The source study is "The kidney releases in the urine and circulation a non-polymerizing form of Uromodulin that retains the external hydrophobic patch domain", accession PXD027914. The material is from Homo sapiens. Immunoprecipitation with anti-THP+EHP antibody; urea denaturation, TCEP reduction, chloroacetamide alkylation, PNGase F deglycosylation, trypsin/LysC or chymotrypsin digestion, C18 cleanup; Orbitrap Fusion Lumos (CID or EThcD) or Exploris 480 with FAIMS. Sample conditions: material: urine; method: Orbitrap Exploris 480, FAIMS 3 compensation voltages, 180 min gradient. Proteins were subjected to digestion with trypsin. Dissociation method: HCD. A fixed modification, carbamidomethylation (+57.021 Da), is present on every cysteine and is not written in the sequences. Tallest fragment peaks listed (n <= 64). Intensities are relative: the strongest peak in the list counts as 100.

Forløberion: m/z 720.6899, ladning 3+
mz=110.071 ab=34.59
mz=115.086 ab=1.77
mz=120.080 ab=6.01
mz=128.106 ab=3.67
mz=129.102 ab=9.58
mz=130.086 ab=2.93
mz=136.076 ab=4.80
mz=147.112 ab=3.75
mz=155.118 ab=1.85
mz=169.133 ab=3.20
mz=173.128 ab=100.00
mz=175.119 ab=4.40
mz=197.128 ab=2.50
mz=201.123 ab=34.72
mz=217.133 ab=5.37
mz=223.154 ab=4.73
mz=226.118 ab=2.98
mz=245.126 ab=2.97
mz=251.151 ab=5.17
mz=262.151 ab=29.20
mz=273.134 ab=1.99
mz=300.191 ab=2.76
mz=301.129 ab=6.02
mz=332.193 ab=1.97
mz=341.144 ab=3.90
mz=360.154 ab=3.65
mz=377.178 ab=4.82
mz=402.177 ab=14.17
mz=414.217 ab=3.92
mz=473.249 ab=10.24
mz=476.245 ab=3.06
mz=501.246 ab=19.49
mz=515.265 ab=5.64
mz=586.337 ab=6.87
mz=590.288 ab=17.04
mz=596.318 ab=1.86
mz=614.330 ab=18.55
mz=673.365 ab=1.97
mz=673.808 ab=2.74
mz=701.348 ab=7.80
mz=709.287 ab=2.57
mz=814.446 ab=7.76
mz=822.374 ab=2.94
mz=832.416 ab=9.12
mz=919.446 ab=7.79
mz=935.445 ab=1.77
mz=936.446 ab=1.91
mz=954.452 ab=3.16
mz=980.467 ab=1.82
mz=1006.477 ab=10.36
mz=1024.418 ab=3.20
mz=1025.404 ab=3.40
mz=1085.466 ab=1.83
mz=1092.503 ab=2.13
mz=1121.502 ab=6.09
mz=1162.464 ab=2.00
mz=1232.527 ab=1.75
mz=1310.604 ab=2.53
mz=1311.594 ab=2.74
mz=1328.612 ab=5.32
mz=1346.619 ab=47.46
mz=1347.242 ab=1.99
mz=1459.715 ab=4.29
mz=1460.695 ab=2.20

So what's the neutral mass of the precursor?
That works out to 2159.048 Da: (m/z − 1.00728) × 3.

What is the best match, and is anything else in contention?
1. TVVTYHIPQN(deam)SSLENVDSR: fairly confident, 95%

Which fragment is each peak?
- immonium H, 110.071
- immonium Y, 136.076
- a2, 173.128
- y1, 175.119
- b2, 201.123
- internal HI-CO, 223.154
- internal PQ, 226.118
- y2-NH3, 245.126
- internal HI, 251.151
- y2, 262.151
- internal YH-CO, 273.134
- b3, 300.191
- internal YH, 301.129
- internal PQN(deam), 341.144
- y3-NH3, 360.154
- y3, 377.178
- internal TYH, 402.177
- y4, 476.245
- internal VTYH, 501.246
- internal TYHI, 515.265
- y5, 590.288
- y12²⁺, 673.808
- b7, 814.446
- y7, 832.416
- y8, 919.446
- y17²⁺, 980.467
- y9, 1006.477
- y10, 1121.502
- y11-NH3, 1232.527
- y12-H2O, 1328.612
- y12, 1346.619
- y13, 1459.715

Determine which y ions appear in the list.
y1, y2, y3, y4, y5, y7, y8, y9, y10, y12, y13 and y17.

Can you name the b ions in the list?
b2, b3 and b7.

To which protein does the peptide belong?
ICOS ligand (ICOSLG, O75144), residues 61 to 79.

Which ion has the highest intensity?
The m/z 173.128 peak is a2, meaning the first 2 residues (TV), charge 1+, minus CO.